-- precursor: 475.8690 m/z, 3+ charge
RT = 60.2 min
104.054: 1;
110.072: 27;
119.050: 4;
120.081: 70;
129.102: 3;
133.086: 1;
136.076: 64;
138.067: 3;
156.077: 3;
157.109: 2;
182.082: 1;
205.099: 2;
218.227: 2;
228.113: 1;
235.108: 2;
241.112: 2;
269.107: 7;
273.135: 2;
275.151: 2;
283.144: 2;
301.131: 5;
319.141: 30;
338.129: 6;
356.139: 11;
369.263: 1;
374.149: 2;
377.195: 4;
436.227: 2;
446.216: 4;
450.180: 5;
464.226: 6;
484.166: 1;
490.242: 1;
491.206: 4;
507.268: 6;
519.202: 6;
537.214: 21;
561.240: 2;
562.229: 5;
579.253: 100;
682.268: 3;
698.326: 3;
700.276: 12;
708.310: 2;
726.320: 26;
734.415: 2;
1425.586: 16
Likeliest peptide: RYGSDFYSMHY
ID confidence: secure, 99%
Other contenders: none in contention
Modified residues: none
Precursor error: +2.3 ppm
Share of listed intensity explained: 91%
Cleavages seen: 8 of 10
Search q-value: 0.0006
Species: Homo sapiens
Neutral mass: 1424.585 Da
Fragment ions:
104.054  immonium M
110.072  immonium H
120.081  immonium F
136.076  immonium Y
182.082  y1
269.107  y4++
301.131  y2-H2O
319.141  y2
338.129  internal-SMH-H2O
356.139  internal-SMH
377.195  b3
436.227  a4
446.216  b4-H2O
450.180  y3
464.226  b4
519.202  y4-H2O
537.214  y4
561.240  b5-H2O
562.229  b5-NH3
579.253  b5
682.268  y5-H2O
698.326  a6
700.276  y5
708.310  b6-H2O
726.320  b6
1425.586  p

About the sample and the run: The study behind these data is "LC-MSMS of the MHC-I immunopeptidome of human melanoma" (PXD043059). The origin of the sample is Homo sapiens. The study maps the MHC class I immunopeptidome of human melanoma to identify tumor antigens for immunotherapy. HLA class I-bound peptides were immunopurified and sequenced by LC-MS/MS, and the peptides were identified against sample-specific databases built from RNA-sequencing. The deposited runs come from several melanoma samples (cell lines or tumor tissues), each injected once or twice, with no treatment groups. Conditions of this sample: extract: MHC class I immunoprecipitated peptides. Keep in mind that nobody digested this sample with a protease before measuring it. Instrument for these spectra: orbitrap.